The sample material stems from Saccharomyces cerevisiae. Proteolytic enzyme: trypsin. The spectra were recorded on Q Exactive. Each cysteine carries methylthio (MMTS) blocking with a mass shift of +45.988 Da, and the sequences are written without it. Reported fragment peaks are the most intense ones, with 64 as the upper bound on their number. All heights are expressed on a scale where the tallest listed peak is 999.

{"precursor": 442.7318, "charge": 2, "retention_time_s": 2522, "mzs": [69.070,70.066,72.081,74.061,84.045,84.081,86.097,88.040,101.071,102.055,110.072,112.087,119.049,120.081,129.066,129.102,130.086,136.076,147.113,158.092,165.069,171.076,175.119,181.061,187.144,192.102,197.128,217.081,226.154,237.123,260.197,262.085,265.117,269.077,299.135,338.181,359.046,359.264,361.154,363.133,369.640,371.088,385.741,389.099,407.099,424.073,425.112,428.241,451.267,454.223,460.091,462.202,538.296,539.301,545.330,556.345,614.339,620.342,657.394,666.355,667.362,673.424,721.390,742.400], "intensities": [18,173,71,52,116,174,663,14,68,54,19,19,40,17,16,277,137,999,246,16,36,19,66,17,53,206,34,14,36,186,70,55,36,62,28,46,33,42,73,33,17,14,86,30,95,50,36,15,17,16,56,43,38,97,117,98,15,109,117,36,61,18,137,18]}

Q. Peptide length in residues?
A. Length: 7 residues.

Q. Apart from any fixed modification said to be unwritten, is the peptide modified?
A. Yes: oxidation on M4.

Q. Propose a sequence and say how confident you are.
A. YTNM[+15.9949]VIK
Conf.: confident

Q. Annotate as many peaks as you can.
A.
- 72.081: Imm-V
- 74.061: Imm-T
- 84.081: Imm-K-NH3
- 86.097: Imm-L/I
- 129.102: y1-H2O
- 130.086: y1-NH3
- 136.076: Imm-Y
- 147.113: y1
- 237.123: a2
- 260.197: y2
- 262.085: internal NM[+15.9949]
- 265.117: b2
- 359.264: y3
- 361.154: internal NM[+15.9949]V
- 363.133: internal TNM[+15.9949]
- 462.202: internal TNM[+15.9949]V
- 556.345: y5-CH4SO
- 620.342: y5
- 657.394: y6-CH4SO
- 721.390: y6

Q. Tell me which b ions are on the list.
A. b2.

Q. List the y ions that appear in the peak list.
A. y1, y2, y3, y5 and y6.

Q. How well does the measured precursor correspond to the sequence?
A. Against the calculated m/z of 442.7309, the error is +1.9 ppm.

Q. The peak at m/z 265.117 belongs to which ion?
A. Assignment for m/z 265.117: b2, i.e. the first 2 residues (YT), charge 1+.